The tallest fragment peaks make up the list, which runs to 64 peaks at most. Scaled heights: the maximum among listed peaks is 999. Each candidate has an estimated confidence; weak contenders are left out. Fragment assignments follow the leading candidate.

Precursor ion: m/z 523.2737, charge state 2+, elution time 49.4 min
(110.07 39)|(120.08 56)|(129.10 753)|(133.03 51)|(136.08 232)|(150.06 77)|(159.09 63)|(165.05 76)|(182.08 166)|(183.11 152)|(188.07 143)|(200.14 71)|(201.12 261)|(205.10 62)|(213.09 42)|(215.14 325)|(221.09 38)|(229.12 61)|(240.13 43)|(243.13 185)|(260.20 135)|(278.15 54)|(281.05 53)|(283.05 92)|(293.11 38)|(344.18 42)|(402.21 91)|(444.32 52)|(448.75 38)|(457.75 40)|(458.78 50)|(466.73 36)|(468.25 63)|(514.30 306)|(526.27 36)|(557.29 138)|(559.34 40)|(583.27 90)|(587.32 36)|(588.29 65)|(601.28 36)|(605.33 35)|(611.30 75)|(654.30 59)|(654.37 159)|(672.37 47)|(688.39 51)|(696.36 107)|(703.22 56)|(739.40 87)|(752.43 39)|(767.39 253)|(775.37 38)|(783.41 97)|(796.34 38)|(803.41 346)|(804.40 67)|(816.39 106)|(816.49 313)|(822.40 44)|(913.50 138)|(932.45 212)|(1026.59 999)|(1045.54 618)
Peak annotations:
- 150.06: y1 +M
- 278.15: y2 +K
- 588.29: y4 +FY
- 803.41: y6 +SK
- 402.21: y6^2+
- 932.45: y7 +E
- 466.73: y7^2+
- 243.13: b2 +IE
- 605.33: b5 +SKF
- 448.75: b7^2+ +YK
- 587.32: b5-H2O
- 215.14: a2
- 1045.54: precursor
- 526.27: int. SKFY
- 120.08: F immonium
- 136.08: Y immonium
Proposed peptide: IESKFYKM, 99%
Mods: none; Error: +1.4 ppm; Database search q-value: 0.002; Protein: Casein kinase I isoform epsilon (CSNK1E, P49674); Residues: 51-58; Precursor neutral mass: 1044.533 Da
Looks chimeric with: EVKEDIAKL, 2+, precursor 522.80. Ions: b2 229.12, y2 260.20, y4 444.32, y5 559.34, b5 601.28, y6 688.39, y7 816.49, b8 913.50

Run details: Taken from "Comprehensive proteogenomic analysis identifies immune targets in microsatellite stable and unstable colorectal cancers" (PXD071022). Derived from Homo sapiens. The sample: material: primary tumor tissue (large intestine); clinical group: colorectal adenocarcinoma; extract: HLA class I peptides (W6/32 immunoprecipitation). No protease step here; the peptides were measured undigested. For these measurements the instrument was Orbitrap Ascend.